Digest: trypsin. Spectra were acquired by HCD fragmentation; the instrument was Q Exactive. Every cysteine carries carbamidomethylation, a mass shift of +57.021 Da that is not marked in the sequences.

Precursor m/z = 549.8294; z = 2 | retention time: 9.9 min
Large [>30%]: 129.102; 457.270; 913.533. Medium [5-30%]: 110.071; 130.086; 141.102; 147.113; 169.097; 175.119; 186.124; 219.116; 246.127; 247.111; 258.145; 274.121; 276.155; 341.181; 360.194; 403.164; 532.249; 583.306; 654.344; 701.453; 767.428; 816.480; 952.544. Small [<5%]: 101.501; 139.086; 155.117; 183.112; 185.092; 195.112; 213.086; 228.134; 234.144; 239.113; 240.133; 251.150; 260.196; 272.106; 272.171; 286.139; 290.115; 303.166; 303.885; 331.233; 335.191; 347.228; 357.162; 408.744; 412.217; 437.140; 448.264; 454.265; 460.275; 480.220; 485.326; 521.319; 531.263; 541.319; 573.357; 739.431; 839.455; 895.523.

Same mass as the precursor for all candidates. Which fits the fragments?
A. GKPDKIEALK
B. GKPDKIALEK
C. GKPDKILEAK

A. How many b and y ions does each candidate match? 14 for A, 12 for B and 11 for C.

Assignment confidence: confident, 99%
Peak identities: 129.102 = y1-H2O+; 913.533 = y8+; 457.270 = y8++; 186.124 = b2+; 147.113 = y1+; 701.453 = y6+; 130.086 = y1-NH3+; 654.344 = int. PDKIEA; 816.480 = y7+; 169.097 = b2-NH3+; 583.306 = int. PDKIE; 341.181 = int. KPD; 952.544 = b9+; 573.357 = y5+; 260.196 = y2+; 460.275 = y4+; 448.264 = y8-H2O++; 213.086 = int. PD; 839.455 = b8+; 331.233 = y3+; 454.265 = int. PDKI; 185.092 = int. PD-CO; 895.523 = y8-H2O+; 408.744 = y7++; 541.319 = precursor-NH3++; 521.319 = y9++